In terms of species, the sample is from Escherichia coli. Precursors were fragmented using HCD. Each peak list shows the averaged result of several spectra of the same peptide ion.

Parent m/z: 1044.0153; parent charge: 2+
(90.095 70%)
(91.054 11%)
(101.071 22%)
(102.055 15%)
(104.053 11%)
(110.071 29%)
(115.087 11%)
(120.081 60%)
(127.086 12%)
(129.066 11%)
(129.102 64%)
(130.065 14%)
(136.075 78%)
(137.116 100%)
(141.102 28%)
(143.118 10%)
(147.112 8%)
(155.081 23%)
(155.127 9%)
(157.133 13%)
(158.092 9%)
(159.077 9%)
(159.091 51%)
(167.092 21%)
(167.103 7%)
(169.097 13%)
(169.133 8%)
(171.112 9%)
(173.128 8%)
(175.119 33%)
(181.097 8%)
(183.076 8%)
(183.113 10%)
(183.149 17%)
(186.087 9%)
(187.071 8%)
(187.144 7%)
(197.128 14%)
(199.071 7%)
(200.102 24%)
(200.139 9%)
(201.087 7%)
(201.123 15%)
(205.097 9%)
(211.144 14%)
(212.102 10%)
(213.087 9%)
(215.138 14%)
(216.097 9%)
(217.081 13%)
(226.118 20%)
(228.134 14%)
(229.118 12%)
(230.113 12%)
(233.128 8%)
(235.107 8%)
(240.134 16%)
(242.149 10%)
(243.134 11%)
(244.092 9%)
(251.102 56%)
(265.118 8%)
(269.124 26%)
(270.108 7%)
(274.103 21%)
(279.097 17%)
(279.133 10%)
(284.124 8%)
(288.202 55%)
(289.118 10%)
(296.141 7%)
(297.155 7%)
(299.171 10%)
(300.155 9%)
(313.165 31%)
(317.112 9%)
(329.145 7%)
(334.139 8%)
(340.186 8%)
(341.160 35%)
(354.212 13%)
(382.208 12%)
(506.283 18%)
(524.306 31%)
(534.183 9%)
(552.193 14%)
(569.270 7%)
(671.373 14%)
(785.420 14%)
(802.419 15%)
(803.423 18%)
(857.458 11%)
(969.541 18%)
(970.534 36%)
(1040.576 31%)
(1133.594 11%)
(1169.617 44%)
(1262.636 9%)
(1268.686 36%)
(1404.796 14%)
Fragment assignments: Y immonium = 136.075, F immonium = 120.081, a2 = 251.102, y10 = 1169.617, y11 = 1268.686, y9 = 1040.576, y4 = 524.306, internal-TDG = 274.103, y8 = 969.541, b2 = 279.097, E immonium = 102.055, y12 = 1404.796, y6 = 785.420, b5 = 552.193, y5 = 671.373, M immonium = 104.053, internal-LAN = 299.171, internal-VEA = 300.155, b5-H2O = 534.183, internal-PIE = 340.186
Putative peptide: DYTDGMK[+8.0142]VEALANFPIER[+10.0083]
Chance of being right: 0.99
Runners-up: -
Modified residues: a heavy SILAC label on K7 and a heavy SILAC label on R18
Elemental formula: C79[13C]12H141N17[15N]6O30S
Bonds covered: 10 of 17
Source protein: Fumarate reductase iron-sulfur subunit (frdB, P0AC47)
Location: 84-101